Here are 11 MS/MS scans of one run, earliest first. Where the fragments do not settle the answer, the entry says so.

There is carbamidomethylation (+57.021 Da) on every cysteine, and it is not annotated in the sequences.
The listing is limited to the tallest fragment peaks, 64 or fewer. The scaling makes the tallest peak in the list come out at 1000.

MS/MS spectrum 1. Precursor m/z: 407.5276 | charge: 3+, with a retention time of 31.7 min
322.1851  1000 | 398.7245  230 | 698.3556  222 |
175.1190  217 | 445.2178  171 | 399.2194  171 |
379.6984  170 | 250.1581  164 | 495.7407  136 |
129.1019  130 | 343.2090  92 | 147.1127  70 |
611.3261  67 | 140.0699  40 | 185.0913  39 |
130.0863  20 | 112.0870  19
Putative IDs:
1. ETTMDPNTRR	0.98
Bonds covered: 5 of 9 | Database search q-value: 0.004
Assigned peaks:
112.0870 → immonium R-NH3
175.1190 → y1+
322.1851 → y5++
379.6984 → y6++
445.2178 → y7++
495.7407 → y8++

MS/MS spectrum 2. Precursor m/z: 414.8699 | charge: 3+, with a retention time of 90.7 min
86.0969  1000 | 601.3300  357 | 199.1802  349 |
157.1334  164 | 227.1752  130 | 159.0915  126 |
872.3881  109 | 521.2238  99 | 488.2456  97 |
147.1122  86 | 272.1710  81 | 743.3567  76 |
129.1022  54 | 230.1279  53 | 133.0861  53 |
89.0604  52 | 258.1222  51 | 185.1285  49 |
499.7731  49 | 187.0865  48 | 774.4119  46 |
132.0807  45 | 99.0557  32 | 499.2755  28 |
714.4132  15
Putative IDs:
1. IAWECDHALK	0.65
Assigned peaks:
86.0969 → immonium L/I
129.1022 → y1-H2O+
147.1122 → y1+
157.1334 → a2+
159.0915 → immonium W
185.1285 → b2+
230.1279 → AW-CO internal
258.1222 → AW internal
521.2238 → y8-NH3++
743.3567 → y6+
872.3881 → y7+

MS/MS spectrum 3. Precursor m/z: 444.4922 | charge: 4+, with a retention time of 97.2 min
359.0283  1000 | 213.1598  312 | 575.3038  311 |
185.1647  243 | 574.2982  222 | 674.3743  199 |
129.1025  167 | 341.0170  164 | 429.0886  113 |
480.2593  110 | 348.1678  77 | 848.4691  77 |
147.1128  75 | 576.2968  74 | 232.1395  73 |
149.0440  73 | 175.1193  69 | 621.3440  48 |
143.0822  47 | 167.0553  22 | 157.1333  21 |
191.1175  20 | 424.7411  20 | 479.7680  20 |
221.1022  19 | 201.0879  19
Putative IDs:
1. AAEELALTQGAVSHHIK	0.80
Assigned peaks:
129.1025 → y1-H2O+
143.0822 → b2+
147.1128 → y1+
424.7411 → y8++
479.7680 → y9-H2O++
480.2593 → y9-NH3++
621.3440 → y5+
848.4691 → y8+

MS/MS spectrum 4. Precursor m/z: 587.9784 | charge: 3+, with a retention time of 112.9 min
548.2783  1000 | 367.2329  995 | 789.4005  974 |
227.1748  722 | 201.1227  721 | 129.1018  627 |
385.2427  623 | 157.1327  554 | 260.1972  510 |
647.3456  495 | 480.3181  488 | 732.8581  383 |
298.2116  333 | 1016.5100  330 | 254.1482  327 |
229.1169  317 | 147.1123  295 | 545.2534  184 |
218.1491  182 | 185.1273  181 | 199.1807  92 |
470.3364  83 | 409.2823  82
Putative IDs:
1. AIIFDRDANVVGTSQR	0.90
Bonds covered: 5 of 15 | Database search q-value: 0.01
Assigned peaks:
157.1327 → a2+
185.1273 → b2+
199.1807 → II-CO internal
227.1748 → II internal
298.2116 → b3+
548.2783 → y5+
647.3456 → y6+
732.8581 → y13++
789.4005 → y14++
1016.5100 → b9+

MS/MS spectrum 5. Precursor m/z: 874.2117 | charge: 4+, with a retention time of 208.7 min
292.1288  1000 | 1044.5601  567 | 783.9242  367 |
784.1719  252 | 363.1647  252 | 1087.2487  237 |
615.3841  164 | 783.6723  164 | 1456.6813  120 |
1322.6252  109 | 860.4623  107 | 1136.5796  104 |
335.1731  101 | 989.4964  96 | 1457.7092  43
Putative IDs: not identified

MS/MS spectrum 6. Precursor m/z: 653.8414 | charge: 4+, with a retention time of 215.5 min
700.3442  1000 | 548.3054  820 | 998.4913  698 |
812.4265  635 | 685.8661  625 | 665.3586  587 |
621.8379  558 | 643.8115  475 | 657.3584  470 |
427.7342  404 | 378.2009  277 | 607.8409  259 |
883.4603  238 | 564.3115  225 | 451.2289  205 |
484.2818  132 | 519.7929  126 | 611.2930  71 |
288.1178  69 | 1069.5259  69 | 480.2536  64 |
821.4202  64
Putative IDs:
1. RLYHGQVIAGFAGATADAFTLFER via the M+1 peak	0.90
Bonds covered: 14 of 23
Assigned peaks:
288.1178 → TAD internal
378.2009 → b6++
427.7342 → b7++
451.2289 → y3+
519.7929 → b9++
548.3054 → b10++
564.3115 → y4+
621.8379 → b11++
657.3584 → b12++
665.3586 → y5+
685.8661 → b13++
812.4265 → y6+
883.4603 → y7+
998.4913 → y8+
1069.5259 → y9+

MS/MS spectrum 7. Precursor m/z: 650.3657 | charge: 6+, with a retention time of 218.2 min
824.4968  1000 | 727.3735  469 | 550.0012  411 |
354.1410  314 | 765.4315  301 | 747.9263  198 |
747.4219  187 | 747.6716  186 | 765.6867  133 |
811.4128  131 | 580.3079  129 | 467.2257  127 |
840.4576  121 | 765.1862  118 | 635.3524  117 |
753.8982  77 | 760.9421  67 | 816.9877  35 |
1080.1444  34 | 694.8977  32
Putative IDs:
1. TDHILFIASGAFHLSKPSDLVPELQGRLPIRVELK	0.60
Assigned peaks:
354.1410 → b3+
467.2257 → b4+
550.0012 → y14+++
580.3079 → b5+
727.3735 → b6+
824.4968 → y14++
840.4576 → b7+
1080.1444 → y19++

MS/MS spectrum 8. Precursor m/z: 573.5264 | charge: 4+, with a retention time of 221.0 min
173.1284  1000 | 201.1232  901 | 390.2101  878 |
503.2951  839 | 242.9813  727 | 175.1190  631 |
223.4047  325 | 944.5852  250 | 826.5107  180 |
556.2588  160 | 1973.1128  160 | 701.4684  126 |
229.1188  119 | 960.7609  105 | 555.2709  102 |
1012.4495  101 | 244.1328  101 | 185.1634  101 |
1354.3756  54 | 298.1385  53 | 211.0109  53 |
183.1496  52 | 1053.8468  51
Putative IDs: unassigned

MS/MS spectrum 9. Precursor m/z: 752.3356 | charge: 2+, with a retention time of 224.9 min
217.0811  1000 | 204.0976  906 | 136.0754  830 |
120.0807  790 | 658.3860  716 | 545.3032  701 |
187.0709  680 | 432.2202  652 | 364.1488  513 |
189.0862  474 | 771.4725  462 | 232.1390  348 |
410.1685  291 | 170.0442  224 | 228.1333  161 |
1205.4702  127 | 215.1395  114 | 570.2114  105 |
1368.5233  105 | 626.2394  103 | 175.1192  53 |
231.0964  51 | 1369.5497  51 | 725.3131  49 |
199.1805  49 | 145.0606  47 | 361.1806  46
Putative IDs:
1. SEFFDVTEMTLNA	0.85
Bonds covered: 5 of 12 | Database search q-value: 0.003
Assigned peaks:
120.0807 → immonium F
187.0709 → y2-NH3+
189.0862 → a2+
204.0976 → y2+
215.1395 → TL internal
217.0811 → b2+
228.1333 → LN internal
231.0964 → TE internal
364.1488 → b3+
410.1685 → FFD internal
626.2394 → b5+
725.3131 → b6+
Probably co-isolated: TGAGSFDPQNDDYLILLAEGR [z=3] - y1+ 175.1192, y2+ 232.1390, y3+ 361.1806, y4+ 432.2202, y5+ 545.3032, y6+ 658.3860, y7+ 771.4725, b12+ 1205.4702, b13+ 1368.5233

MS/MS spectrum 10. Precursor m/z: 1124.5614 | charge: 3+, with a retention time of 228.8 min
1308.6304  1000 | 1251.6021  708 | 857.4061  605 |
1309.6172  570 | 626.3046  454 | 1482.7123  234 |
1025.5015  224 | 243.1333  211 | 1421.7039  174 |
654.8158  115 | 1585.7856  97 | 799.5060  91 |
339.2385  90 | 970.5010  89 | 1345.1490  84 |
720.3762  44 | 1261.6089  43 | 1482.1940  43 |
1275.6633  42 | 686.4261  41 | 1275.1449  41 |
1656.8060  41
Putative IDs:
1. EIM[+15.9949]SSCLALEEPLKVAYLGPEGTFTQAAAMK	0.50
2. EIM[+15.9949]SSCLALEQPLKVAYLGPEGTFTQAAAMK via the M+1 peak	0.10
More than one sequence is compatible with the scan.
Assigned peaks under the best match:
243.1333 → b2+
339.2385 → PLK internal
626.3046 → y12++
654.8158 → y13++
720.3762 → y7+
1025.5015 → y10+
1251.6021 → y12+
1308.6304 → y13+
1421.7039 → y14+

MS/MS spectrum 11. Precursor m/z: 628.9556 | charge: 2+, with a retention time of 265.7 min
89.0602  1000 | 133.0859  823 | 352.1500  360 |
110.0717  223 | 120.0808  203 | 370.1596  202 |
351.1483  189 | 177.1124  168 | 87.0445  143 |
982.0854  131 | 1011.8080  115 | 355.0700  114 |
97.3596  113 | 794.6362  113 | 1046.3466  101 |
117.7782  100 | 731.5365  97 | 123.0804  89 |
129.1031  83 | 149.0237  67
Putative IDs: no peptide assigned

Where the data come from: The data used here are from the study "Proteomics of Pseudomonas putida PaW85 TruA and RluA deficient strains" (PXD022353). Sample from Pseudomonas putida KT2440. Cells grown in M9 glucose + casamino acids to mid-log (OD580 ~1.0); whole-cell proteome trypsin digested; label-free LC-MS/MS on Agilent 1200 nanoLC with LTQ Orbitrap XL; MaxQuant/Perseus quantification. Sample details: strain: PaW85 (KT2440 isogenic); material: whole cells; genotype: rluA deletion; medium: M9 glucose + casamino acids; time: mid-log phase. Proteolytic enzyme: trypsin. Spectra from LTQ Orbitrap XL.